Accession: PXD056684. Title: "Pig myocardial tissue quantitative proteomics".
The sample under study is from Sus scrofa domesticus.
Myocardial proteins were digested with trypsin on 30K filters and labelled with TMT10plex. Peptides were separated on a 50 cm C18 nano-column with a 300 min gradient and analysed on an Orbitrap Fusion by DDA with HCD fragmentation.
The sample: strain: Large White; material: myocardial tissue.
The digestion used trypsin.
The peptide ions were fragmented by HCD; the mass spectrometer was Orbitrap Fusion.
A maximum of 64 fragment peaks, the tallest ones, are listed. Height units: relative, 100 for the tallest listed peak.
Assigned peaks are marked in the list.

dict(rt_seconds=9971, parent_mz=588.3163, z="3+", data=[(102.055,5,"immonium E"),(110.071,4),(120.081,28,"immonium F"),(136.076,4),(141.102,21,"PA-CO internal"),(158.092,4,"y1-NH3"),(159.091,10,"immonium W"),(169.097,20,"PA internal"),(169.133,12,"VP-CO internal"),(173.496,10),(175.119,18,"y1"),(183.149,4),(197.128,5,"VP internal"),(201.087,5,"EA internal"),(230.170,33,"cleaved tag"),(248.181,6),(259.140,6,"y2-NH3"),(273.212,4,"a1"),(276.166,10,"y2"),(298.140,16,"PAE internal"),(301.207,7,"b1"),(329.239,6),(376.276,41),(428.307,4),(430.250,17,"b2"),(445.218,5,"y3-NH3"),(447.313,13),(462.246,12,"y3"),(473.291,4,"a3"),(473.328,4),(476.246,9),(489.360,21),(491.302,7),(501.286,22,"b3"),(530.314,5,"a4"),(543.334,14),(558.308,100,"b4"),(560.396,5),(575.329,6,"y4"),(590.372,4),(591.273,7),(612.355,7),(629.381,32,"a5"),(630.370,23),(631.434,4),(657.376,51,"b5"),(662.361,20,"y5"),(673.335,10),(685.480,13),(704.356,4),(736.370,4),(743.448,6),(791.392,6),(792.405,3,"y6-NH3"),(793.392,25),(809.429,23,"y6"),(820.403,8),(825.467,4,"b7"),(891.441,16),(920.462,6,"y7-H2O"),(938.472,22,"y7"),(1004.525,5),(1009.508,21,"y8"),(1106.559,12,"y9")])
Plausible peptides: {"[+229.1629]-AEAGVPAEFSIWTR": "99%"}
Modifications: a TMT 6/10/11-plex tag on the N-terminus; Calculated monoisotopic mass: 1761.9253 Da; Explained intensity: 66%; Bond coverage: 13 of 13; Organism: Sus scrofa; Observed mass: 1761.927 Da; Residues whose order the peaks leave open: none